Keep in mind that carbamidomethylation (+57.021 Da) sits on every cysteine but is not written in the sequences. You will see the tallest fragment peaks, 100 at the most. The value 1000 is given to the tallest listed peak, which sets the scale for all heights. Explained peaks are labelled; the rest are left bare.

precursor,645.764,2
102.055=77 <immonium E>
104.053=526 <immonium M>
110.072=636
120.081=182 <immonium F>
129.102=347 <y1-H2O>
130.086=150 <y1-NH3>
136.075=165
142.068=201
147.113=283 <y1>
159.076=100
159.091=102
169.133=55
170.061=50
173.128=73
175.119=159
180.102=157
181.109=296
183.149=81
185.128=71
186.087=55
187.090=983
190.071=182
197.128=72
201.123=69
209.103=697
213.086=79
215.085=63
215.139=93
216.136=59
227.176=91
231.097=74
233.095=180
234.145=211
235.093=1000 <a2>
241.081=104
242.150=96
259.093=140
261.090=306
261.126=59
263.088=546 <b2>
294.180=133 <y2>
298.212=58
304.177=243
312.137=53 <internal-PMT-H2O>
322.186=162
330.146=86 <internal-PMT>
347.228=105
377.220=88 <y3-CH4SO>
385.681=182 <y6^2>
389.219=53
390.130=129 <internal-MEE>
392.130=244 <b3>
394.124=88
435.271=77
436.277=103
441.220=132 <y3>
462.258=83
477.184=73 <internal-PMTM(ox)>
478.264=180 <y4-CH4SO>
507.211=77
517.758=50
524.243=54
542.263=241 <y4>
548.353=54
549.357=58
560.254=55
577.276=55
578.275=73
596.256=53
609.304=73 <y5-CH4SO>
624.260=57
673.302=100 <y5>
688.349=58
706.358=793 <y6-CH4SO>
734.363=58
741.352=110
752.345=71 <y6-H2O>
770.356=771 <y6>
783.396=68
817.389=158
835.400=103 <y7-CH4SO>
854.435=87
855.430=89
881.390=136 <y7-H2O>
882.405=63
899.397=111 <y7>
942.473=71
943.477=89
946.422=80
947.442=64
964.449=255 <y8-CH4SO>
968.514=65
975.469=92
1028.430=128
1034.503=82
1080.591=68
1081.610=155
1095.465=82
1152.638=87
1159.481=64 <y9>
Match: MMEEPMTM(ox)FK 0.99
Modified residues: oxidation on M8
Elemental formula: C54H87N11O17S4
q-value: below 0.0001
Protein: Uncharacterized protein (DPMN_097920, A0A9D4LBC7)
Neutral mass: 1289.513 Da
Apparently also in the isolation window: HALIIYDDLSK, 2+, precursor 644.35. Ions: b2 209.103, y2 234.145, b3 322.186, y3 347.228, b4 435.271, y4 462.258, b5 548.353

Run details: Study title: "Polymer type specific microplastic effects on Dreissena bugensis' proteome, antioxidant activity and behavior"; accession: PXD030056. Sample organism: Dreissena rostriformis bugensis. The proteins underwent trypsin digestion. Acquisition instrument: Q Exactive HF-X.